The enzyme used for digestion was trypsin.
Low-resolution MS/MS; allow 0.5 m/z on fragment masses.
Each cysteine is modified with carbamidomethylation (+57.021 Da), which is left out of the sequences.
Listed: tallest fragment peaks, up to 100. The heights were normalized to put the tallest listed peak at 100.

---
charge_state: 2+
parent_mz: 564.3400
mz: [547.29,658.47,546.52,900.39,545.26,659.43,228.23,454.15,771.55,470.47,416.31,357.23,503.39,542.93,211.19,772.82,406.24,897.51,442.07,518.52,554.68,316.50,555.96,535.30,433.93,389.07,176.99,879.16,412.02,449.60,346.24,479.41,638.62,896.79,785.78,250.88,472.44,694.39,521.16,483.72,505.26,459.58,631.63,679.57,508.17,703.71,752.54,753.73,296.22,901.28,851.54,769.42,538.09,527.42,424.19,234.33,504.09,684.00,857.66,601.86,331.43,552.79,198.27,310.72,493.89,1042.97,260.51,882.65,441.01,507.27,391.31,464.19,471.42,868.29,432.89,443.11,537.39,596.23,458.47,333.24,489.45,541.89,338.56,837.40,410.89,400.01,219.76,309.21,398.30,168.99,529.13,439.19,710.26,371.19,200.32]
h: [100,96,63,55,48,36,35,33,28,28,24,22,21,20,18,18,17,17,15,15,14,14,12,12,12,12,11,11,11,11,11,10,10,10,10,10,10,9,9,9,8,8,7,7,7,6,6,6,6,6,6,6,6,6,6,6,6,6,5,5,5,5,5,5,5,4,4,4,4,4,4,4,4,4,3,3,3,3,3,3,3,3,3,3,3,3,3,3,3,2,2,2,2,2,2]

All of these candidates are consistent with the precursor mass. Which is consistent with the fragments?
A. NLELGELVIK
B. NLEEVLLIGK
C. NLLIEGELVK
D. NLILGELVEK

A - NLELGELVIK.

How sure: 0.99
Assignments: 658.47 -> y6, 659.43 -> y6 iso1, 228.23 -> b2, 771.55 -> y7, 357.23 -> b3, 211.19 -> b2-NH3, 472.44 -> y4, 851.54 -> b8-NH3, 769.42 -> b7, 527.42 -> b5, 882.65 -> y8-H2O, 200.32 -> a2